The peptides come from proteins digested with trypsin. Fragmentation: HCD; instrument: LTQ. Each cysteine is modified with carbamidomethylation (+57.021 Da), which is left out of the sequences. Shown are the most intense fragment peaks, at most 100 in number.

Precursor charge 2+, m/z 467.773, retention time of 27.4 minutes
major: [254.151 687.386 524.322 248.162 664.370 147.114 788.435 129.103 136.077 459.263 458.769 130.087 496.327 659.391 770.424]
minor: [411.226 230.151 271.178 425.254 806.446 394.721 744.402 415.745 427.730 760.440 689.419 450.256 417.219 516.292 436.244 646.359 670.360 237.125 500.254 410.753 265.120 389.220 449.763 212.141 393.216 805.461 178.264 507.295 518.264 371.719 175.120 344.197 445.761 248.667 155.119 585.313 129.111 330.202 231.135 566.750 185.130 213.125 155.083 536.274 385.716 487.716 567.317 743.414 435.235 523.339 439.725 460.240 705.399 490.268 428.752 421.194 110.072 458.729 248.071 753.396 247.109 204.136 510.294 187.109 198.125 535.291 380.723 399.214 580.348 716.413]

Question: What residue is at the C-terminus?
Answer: K, that is, lysine.

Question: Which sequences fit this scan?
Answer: KTYPAAVGK [strong, 95%]

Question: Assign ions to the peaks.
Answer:
- 147.11: y1
- 788.44: b8
- 129.10: y1-H2O
- 136.08: imm(Y)
- 459.26: prec-NH3 2+
- 458.77: prec-H2O 2+
- 130.09: y1-NH3
- 770.42: b8-H2O
- 230.15: b2
- 806.45: y8
- 394.72: b8 2+
- 760.44: a8
- 237.13: b4-NH3 2+
- 212.14: b2-H2O
- 393.22: b3
- 213.13: b2-NH3
- 385.72: b8-H2O 2+
- 705.40: y7
- 490.27: b4
- 204.14: y2
- 187.11: y2-NH3

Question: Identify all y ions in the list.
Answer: y1, y2, y7 and y8.